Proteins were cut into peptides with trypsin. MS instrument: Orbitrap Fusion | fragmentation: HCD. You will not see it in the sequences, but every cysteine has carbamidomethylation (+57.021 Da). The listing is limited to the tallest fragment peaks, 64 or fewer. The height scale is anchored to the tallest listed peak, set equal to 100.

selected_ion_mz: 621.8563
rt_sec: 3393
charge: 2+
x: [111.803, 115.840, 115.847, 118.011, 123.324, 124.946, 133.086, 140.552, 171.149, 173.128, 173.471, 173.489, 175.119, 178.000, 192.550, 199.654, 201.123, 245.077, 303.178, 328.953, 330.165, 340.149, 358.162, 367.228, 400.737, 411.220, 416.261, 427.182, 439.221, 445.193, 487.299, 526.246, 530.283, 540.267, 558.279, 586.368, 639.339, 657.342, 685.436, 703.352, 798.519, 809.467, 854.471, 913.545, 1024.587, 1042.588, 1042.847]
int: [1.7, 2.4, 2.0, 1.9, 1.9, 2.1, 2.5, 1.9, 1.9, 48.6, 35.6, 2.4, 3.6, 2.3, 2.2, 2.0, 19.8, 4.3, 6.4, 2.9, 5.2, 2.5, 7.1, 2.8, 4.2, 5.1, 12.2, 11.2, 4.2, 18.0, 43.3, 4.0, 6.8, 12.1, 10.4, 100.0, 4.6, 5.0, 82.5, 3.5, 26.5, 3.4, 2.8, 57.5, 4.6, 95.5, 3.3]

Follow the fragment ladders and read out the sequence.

Since the precursor at m/z 621.8563 has charge 2+, its neutral mass is 1241.698 Da.

Reading from the C-terminal end, the y series starts at water plus a proton (19.018):
y1 175.119: +156.101 = R
y2 303.178: +128.059 = Q
y3 416.261: +113.083 = L/I
y4 487.299: +71.038 = A
y5 586.368: +99.069 = V
y6 685.436: +99.068 = V
y7 798.519: +113.083 = L/I
y8 913.545: +115.026 = D
y9 1042.588: +129.043 = E
Last y ion to whole peptide (MH+): 200.12 = maybe L/I + S, or T + V; order not shown

From a start of one proton (1.007), the b ions read from the N-terminal end:
b2 201.123: +200.116 = maybe L/I + S, or T + V; order not shown
b3 330.165: +129.042 = E
b4 445.193: +115.028 = D
b5 558.279: +113.086 = L/I
b6 657.342: +99.063 = V

Putting the steps together: {200.116}EDLVVALQR. This is not a full sequence. I and L are not distinguished.

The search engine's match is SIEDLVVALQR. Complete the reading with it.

Gap 200.116 -> SI (200.116)
Peptide mass: 1241.698 Da (calculated).

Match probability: 99%
Ions assigned: y5 at 586.368; y9 at 1042.588; y6 at 685.436; y8 at 913.545; a2 at 173.128; y4 at 487.299; y7 at 798.519; b2 at 201.123; b4 at 445.193; y3 at 416.261; b5-H2O at 540.267; b4-H2O at 427.182; b5 at 558.279; internal IED at 358.162; a5 at 530.283; y2 at 303.178; b3 at 330.165; b6 at 657.342; b6-H2O at 639.339; y9-H2O at 1024.587; internal ED at 245.077; y1 at 175.119; internal IED-H2O at 340.149